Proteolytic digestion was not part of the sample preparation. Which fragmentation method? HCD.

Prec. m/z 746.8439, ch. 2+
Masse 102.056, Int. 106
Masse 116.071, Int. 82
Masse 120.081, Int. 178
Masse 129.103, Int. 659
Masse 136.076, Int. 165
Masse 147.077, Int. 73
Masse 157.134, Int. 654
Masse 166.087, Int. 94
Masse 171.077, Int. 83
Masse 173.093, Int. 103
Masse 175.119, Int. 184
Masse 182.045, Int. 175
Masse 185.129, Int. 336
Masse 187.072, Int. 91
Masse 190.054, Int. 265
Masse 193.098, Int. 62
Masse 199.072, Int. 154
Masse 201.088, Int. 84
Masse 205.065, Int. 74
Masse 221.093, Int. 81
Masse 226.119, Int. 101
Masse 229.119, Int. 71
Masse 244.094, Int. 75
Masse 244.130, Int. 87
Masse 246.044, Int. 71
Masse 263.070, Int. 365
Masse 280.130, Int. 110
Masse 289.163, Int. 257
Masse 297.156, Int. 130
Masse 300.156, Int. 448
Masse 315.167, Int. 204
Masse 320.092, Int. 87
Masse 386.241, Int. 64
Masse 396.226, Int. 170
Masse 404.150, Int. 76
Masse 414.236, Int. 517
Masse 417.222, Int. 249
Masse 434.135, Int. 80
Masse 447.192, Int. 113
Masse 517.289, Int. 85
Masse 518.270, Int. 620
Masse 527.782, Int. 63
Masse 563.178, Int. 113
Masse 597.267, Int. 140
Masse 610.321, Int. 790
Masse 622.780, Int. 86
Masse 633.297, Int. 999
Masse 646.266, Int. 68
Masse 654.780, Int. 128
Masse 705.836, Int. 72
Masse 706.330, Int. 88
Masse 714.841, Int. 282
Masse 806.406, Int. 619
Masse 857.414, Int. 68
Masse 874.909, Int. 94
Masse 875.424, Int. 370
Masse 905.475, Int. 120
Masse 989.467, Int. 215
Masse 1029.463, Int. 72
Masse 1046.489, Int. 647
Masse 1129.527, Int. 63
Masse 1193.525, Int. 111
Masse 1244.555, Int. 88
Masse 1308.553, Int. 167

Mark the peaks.
imm. E (102.056); a2 (157.134); y1 (175.119); b2 (185.129); internal M[+15.9949]G (205.065); internal LD (229.119); internal NE (244.094); internal DM[+15.9949] (263.070); y2 (289.163); b3 (300.156); internal DM[+15.9949]G (320.092); y3 (417.222); internal DM[+15.9949]GN (434.135); b4 (447.192); y4 (518.270); y10++ (597.267); y11-CH4SO++ (622.780); y5 (633.297); y11-NH3++ (646.266); y11++ (654.780); precursor-CH4SO++ (714.841); y7-H2O (857.414); y7 (875.424); y8 (989.467); y9-NH3 (1029.463); y9 (1046.489); y10-CH4SO (1129.527); y10 (1193.525); y11-CH4SO (1244.555); y11 (1308.553)

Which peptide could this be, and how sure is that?
ALDM[+15.9949]GNEIDTQNR
Estimated probability: 0.99